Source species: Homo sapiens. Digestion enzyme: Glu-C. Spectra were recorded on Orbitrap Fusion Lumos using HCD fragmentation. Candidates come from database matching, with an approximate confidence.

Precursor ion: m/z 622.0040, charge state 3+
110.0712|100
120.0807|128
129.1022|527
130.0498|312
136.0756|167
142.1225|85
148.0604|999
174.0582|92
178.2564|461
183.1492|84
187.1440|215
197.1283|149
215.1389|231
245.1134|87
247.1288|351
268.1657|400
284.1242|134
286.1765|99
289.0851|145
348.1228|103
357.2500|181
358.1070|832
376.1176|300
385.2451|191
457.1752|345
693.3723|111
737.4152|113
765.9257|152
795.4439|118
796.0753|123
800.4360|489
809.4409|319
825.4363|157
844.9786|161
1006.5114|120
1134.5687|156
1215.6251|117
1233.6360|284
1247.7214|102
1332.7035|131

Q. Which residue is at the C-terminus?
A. Glutamate [E].

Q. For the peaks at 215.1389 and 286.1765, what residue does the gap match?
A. Observed difference: 71.0376. Matching residue: alanine (A). Residue mass: 71.0371.

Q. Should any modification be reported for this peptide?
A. No.

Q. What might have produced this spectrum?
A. LTAVVQKRFGFPEGSVE (99%)

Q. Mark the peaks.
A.
148.0604,y1
800.4360,b15-H2O++
268.1657,b3-H2O
247.1288,y2
809.4409,b15++
130.0498,y1-H2O
215.1389,b2
187.1440,a2
385.2451,b4
357.2500,a4
825.4363,y15++
765.9257,b14++
197.1283,b2-H2O
284.1242,int. PEG
120.0807,imm. F
737.4152,b13++
1247.7214,b11
286.1765,b3

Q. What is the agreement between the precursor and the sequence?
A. Theoretical m/z 622.0036; mass error +0.6 ppm.

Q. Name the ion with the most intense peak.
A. The peak at m/z 148.0604 belongs to y1, i.e. the last residue (E), charge 1+.

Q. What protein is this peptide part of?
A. Small ribosomal subunit protein uS3 (RPS3, P23396), residues 69 to 85.

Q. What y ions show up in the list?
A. y1, y2 and y15.